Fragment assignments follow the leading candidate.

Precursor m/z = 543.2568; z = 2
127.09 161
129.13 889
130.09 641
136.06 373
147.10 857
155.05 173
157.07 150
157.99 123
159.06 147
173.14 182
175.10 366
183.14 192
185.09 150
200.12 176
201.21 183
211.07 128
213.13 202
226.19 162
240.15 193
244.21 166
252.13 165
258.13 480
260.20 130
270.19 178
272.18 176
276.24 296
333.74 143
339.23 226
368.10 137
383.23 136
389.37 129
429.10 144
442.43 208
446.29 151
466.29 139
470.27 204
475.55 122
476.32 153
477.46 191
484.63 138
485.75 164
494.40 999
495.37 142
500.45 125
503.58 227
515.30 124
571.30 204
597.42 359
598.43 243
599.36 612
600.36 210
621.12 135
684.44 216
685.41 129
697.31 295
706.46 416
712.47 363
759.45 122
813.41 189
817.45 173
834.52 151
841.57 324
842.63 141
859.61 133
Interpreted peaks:
| m/z | ion |
|---|---|
| 147.10 | y1 |
| 276.24 | y2 |
| 389.37 | y3 |
| 270.19 | b2 |
| 697.31 | b5 |
| 252.13 | b2-H2O |
| 339.23 | b3-H3PO4 |
| 470.27 | b4-H3PO4 |
| 599.36 | b5-H3PO4 |
| 712.47 | b6-H3PO4 |
| 841.57 | b7-H3PO4 |
| 129.13 | a1 or y1-H2O |
| 494.40 | prec-H3PO4^2 |
| 600.36 | b5-H3PO4 13C |
| 842.63 | b7-H3PO4 13C |
Putative IDs: {"RLS[Phospho]MEIEK": 0.99}
Modified residues: phosphorylation on S3
Chemical formula: C42H77N12O17PS
Theoretical neutral mass: 1084.4988 Da
Share of listed intensity explained: 38%
Backbone bonds with an ion: 4 of 7
Organism: Mus musculus
Neutral mass: 1084.499 Da

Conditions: Taxon: Mus musculus. The measurements were made on Orbitrap Fusion Lumos. Fragment masses are of low resolution, good to about 0.5 m/z.